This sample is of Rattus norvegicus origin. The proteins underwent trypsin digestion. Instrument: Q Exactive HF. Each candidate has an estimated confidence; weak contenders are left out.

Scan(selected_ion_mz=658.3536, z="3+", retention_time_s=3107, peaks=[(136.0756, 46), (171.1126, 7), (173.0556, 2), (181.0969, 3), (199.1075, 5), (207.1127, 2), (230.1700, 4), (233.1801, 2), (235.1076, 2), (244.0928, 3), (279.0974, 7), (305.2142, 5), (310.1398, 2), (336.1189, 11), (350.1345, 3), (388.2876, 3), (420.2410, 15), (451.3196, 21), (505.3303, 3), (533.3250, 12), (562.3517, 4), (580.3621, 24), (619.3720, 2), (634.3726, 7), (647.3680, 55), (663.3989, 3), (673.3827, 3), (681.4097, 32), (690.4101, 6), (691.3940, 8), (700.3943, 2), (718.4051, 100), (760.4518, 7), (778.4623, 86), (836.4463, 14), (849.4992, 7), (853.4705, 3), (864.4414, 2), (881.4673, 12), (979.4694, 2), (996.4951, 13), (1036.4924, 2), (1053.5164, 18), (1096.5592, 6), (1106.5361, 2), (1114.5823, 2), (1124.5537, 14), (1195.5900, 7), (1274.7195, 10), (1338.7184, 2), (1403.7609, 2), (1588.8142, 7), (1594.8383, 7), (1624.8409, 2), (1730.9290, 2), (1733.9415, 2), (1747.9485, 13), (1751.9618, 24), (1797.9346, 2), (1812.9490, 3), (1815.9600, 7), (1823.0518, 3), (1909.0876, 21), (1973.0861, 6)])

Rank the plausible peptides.
[TMTpro]-DINAYN[Deamidated]GAAPTEK[TMTpro]
Confidence: 0.99

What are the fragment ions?
136.0756 -> Imm-Y; 171.1126 -> int. PT-CO; 173.0556 -> int. N[Deamidated]G; 181.0969 -> int. PT-H2O; 199.1075 -> int. PT; 207.1127 -> int. AY-CO; 235.1076 -> int. AY; 244.0928 -> int. N[Deamidated]GA; 279.0974 -> int. YN[Deamidated]; 305.2142 -> cleaved tag; 336.1189 -> int. YN[Deamidated]G; 350.1345 -> int. AYN[Deamidated]; 420.2410 -> b1; 451.3196 -> y1; 505.3303 -> a2; 533.3250 -> b2; 562.3517 -> y2-H2O; 580.3621 -> y2; 619.3720 -> a3; 647.3680 -> b3; 663.3989 -> y3-H2O; 681.4097 -> y3; 690.4101 -> a4; 700.3943 -> b4-H2O; 718.4051 -> b4; 760.4518 -> y4-H2O; 778.4623 -> y4; 849.4992 -> y5; 853.4705 -> a5; 864.4414 -> b5-NH3; 881.4673 -> b5; 979.4694 -> b6-NH3; 996.4951 -> b6; 1036.4924 -> b7-NH3; 1053.5164 -> b7; 1096.5592 -> a8; 1106.5361 -> b8-H2O; 1124.5537 -> b8; 1195.5900 -> b9

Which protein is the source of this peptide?
Peroxiredoxin-6 (Prdx6, O35244), residues 85 to 97.

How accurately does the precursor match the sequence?
Taking 658.3539 as the calculated m/z, the error equals -0.5 ppm.